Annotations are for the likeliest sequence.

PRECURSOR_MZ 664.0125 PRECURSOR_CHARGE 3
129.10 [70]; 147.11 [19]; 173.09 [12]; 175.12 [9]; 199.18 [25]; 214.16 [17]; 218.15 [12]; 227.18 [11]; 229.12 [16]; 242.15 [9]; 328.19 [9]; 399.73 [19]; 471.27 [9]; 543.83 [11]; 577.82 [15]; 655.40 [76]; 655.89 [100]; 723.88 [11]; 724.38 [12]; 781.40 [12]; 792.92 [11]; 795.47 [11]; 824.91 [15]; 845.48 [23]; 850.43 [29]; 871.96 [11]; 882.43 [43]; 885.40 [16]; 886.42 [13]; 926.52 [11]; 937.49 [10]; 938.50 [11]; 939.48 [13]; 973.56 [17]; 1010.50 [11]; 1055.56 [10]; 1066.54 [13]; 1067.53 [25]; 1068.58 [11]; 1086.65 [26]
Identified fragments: y1 +R at 175.12; y12²⁺ at 723.88; y13²⁺ +D at 781.40; y14²⁺ +S at 824.91; y15²⁺ +D at 882.43; b2 +LL at 227.18; y14-CH4SO²⁺ at 792.92; y15-CH4SO²⁺ at 850.43; a2 at 199.18; y12²⁺ iso1 at 724.38
Plausible peptides:
  LLDSDM(ox)APLVAREMEKR - weak, 50%
  LLDSDMAPLVAREM(ox)EKR - weak, 40%

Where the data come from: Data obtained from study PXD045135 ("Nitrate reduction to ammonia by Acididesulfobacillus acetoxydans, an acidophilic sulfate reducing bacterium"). Species sampled: Acididesulfobacillus acetoxydans. The sample: strain: DSM 29876; material: cells; medium: anoxic basal medium with glycerol and yeast extract; time: mid-exponential phase; treatment: nitrate as electron acceptor (20 mM nitrate). For digestion, trypsin was used. The fragmentation method was HCD, and the measurements were made on Orbitrap Exploris 480.